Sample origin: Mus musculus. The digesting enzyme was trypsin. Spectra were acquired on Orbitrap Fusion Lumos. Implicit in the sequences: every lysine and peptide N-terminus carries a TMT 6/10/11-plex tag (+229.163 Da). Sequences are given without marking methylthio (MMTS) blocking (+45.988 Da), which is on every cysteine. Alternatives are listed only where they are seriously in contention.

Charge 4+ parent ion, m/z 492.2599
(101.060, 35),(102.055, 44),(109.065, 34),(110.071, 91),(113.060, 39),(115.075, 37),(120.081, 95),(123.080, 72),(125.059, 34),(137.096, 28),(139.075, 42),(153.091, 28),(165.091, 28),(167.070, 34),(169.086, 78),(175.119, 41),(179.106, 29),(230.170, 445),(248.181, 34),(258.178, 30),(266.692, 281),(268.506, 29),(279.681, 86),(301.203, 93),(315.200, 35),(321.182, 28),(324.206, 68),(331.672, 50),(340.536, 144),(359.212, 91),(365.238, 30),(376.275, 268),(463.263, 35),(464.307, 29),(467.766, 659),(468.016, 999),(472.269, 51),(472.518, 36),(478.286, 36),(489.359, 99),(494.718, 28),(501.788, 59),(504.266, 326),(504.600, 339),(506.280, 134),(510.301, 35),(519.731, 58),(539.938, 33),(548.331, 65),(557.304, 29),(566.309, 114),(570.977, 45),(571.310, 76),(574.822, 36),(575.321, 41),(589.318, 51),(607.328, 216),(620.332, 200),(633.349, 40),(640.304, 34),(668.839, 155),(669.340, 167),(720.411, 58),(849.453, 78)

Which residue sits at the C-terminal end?
Lysine [K].

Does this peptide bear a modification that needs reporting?
Yes (phosphorylation on S7).

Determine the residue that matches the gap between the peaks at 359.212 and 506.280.
The peaks are 147.068 apart, matching phenylalanine (F) with residue mass 147.068.

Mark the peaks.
[(376.275, "y1+ +K"), (266.692, "y2++ +R"), (324.206, "y3++ +D"), (268.506, "y4+++ +R"), (359.212, "b1+ +E"), (506.280, "b2+ +F"), (607.328, "b3+ +T"), (720.411, "b4+ +L"), (849.453, "b5+ +E"), (258.178, "y2-NH3++"), (315.200, "y3-H2O++"), (510.301, "y6-H3PO4++"), (574.822, "y7-H3PO4++"), (589.318, "b3-H2O+"), (668.839, "b9-H3PO4++"), (478.286, "a2+"), (467.766, "precursor-H3PO4++++"), (102.055, "immonium E"), (120.081, "immonium F"), (230.170, "tag ion"), (468.016, "precursor-H3PO4++++ M+1"), (575.321, "y7-H3PO4++ M+1"), (669.340, "b9-H3PO4++ M+1")]

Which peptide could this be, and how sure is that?
EFTLEFS[Phospho]RDRK (prob. 0.99)